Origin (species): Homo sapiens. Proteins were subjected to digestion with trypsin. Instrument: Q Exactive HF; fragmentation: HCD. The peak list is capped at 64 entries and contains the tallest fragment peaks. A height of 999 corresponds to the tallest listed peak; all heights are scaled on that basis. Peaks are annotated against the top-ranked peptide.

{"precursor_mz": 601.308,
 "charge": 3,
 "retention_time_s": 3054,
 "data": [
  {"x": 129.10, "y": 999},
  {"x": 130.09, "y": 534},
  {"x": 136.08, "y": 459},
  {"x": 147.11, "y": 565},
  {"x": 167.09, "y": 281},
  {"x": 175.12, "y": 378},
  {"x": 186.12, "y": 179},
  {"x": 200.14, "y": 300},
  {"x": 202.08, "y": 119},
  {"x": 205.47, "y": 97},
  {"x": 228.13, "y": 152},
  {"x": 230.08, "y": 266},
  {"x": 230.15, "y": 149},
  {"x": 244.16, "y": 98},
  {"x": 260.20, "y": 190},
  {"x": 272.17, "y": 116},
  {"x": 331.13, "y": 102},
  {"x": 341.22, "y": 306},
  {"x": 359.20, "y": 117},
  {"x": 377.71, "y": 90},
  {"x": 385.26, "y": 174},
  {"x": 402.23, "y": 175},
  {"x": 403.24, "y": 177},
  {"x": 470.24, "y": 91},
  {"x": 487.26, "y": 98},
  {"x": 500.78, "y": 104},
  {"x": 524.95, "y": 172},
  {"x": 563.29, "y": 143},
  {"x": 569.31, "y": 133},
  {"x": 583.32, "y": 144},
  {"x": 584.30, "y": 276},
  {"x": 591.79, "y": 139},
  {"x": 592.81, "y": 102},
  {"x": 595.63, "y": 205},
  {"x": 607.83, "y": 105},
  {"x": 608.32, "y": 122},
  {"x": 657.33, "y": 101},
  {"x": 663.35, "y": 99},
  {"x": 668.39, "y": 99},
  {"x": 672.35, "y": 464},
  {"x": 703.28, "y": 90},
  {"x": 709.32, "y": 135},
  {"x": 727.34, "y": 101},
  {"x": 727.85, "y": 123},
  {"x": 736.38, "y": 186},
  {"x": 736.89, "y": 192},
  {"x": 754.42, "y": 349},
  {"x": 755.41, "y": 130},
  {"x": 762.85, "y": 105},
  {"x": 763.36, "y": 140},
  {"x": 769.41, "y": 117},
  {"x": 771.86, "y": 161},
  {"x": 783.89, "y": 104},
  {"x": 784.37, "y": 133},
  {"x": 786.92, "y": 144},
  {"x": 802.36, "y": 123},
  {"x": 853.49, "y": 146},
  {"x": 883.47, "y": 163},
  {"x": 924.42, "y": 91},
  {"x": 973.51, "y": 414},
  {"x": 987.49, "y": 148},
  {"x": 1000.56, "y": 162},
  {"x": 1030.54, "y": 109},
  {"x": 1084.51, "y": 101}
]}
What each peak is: 129.10 [y1-H2O], 130.09 [y1-NH3], 147.11 [y1], 202.08 [a2], 230.08 [b2], 260.20 [y2], 331.13 [b3], 377.71 [y6++], 500.78 [y8++], 524.95 [y13+++], 563.29 [y14+++], 595.63 [parent-NH3+++], 607.83 [y10++], 663.35 [y11-H2O++], 672.35 [y11++], 727.34 [b12-H2O++], 727.85 [b12-H2O++ iso1], 754.42 [y6], 762.85 [b13-H2O++], 763.36 [b13-NH3++], 771.86 [b13++], 786.92 [y13++], 802.36 [b7], 853.49 [y7], 1000.56 [y8]
Candidates:
* NDTKEDVFVH[+57.0215]QTAIK [70%]
Observed mass: 1800.902 Da